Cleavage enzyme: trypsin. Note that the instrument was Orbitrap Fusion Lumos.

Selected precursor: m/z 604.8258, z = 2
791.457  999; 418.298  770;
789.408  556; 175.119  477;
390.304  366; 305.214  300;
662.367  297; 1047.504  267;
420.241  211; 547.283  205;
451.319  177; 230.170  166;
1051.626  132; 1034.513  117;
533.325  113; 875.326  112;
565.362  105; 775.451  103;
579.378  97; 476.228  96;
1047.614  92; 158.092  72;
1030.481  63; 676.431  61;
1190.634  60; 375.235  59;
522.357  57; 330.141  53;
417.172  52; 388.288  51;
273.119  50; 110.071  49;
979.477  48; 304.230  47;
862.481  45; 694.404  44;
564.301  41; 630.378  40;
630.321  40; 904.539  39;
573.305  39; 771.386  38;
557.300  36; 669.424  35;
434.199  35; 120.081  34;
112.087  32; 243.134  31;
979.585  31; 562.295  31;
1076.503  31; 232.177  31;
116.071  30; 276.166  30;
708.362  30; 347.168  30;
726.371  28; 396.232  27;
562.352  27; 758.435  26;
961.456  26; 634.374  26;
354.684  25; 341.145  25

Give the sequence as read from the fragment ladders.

For precursor m/z 604.8258 and charge 2+: neutral mass 1207.637 Da.

y ladder (C-terminus first), start = water + proton (19.018):
y1 175.119: +156.101 = R
y3 347.168: +172.049 = perhaps D + G (order unknown)
y4 434.199: +87.031 = S
y5 547.283: +113.084 = L/I
y7 789.408: +242.125 = perhaps E + L/I (order unknown)
What is left from the last y ion to MH+: 419.24 = D with the terminal +304.21

From the N-terminus, the b series, with one proton (1.007) as its origin:
b1 420.241: +419.234 = D with the terminal +304.21
b2 533.325: +113.084 = L/I
b3 662.367: +129.042 = E
b4 775.451: +113.084 = L/I
b5 862.481: +87.030 = S
Step from the final b ion to the whole peptide (MH+ - H2O): 328.15 = an unread stretch

So far the sequence reads (tmtpro)-DLELS{172.049}R, with masses in place of the unread parts. L stands for leucine or isoleucine, which have the same mass.

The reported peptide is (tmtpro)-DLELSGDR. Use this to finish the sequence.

GD accounts for the 172.049 gap (calc. 172.048).
Its calculated mass is 1207.637 Da, and the precursor gives 1207.637.

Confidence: 99%
Ions assigned: 112.087 is imm(R-17), 158.092 is y1-17, 175.119 is y1, 273.119 is y2-17, 305.214 is cleaved tag, 330.141 is y3-17, 347.168 is y3, 417.172 is y4-17, 420.241 is b1, 434.199 is y4, 533.325 is b2, 547.283 is y5, 634.374 is a3, 662.367 is b3, 775.451 is b4, 789.408 is y7, 862.481 is b5